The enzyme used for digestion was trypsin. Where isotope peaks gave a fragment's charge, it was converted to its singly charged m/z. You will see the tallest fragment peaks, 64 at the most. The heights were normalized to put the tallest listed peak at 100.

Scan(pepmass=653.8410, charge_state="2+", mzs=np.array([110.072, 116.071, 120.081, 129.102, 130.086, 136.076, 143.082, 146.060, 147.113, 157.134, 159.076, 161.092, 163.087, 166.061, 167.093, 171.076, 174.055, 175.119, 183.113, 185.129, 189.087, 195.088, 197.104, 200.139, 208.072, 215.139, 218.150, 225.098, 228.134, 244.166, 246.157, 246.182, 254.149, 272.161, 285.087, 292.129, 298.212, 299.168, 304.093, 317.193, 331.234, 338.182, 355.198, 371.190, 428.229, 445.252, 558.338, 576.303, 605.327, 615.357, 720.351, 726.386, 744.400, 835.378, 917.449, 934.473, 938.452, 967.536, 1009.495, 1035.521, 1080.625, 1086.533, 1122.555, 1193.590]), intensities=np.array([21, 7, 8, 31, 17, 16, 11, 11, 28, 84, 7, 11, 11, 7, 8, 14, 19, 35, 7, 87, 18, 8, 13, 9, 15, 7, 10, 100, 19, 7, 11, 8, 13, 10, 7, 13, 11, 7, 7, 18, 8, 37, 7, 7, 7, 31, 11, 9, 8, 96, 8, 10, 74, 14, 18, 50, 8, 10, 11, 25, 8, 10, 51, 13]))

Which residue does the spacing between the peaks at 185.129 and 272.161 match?
It works out to 87.032, which fits serine (S) (residue mass 87.032).

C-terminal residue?
Arginine (R)

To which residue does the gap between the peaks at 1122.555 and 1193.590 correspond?
Here the gap is 71.035, a match for alanine (A) with its residue mass of 71.037.

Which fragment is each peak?
143.082 AA internal, 157.134 a2, 159.076 AS internal, 161.092 ST-CO internal, 171.076 ST-H2O internal, 175.119 y1, 185.129 b2, 189.087 ST internal, 244.166 a3, 246.157 y2, 254.149 b3-H2O, 272.161 b3, 292.129 TW[+3.9949] internal, 317.193 y3, 355.198 b4-H2O, 428.229 y4-NH3, 445.252 y4, 558.338 y5, 615.357 y6, 726.386 y7-H2O, 744.400 y7, 917.449 y8-NH3, 934.473 y8, 1035.521 y9, 1122.555 y10, 1193.590 y11

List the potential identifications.
LASTW[+3.9949]EGIQAAR, very likely, 90%